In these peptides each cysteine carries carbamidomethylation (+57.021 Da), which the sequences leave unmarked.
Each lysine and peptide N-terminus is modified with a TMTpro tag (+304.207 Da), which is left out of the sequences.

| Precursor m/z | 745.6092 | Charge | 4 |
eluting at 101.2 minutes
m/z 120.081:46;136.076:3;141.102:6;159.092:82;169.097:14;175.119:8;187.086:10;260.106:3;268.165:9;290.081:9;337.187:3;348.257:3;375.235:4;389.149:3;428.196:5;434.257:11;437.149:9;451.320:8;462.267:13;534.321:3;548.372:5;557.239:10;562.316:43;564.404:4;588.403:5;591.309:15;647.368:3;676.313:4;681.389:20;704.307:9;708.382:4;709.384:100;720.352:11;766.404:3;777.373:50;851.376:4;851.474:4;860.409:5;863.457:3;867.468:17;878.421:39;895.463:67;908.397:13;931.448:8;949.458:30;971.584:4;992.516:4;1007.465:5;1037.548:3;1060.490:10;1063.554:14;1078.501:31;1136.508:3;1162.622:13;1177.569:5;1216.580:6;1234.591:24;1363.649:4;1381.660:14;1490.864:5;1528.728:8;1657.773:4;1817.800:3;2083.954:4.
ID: EQFWPAVCEFFGVEATGEESSIR
Match probability: 99%
Lower-ranked matches: none
Formula: C128[13C]7H196N30[15N]2O42S
Mass error: -0.1 ppm
Intensity explained: 88%
Cleavages seen: 21 of 22
Protein's organism: Rattus norvegicus
Fragment assignments:
mz,ion
709.384,b3
159.092,immonium W
895.463,b4
777.373,y7
120.081,immonium F
562.316,b2
878.421,y8
1078.501,y10
949.458,y9
1234.591,y12
681.389,a3
867.468,a4
591.309,y5
1063.554,b6
169.097,PA internal
1381.660,y13
462.267,y4
1162.622,b7
720.352,y6
434.257,b1
1060.490,y10-H2O
557.239,PAVCE internal
290.081,CE internal
437.149,CEF internal
704.307,PAVCEF internal
268.165,PAV internal
931.448,y9-H2O
175.119,y1
1528.728,y14
1216.580,y12-H2O
141.102,PA-CO internal
1177.569,y11
428.196,PAVC internal
860.409,y8-H2O
992.516,b5
1363.649,y13-H2O
375.235,y3
1657.773,y15
1817.800,y16
534.321,a2
389.149,VCE internal
260.106,VC internal

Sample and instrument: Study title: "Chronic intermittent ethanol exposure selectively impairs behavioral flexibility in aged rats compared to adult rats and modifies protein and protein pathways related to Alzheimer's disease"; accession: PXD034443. Origin (species): Rattus norvegicus. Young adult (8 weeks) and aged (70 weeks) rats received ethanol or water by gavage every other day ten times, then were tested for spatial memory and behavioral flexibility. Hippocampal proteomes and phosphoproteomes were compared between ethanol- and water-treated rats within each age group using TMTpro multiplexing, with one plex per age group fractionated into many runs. Recorded for this sample: material: hippocampus; time: aged (70 weeks old at start); tmt mix: ethanol gavage and water gavage rats; fraction: 3. Cleaved with trypsin. Instrument of acquisition: Q Exactive HF.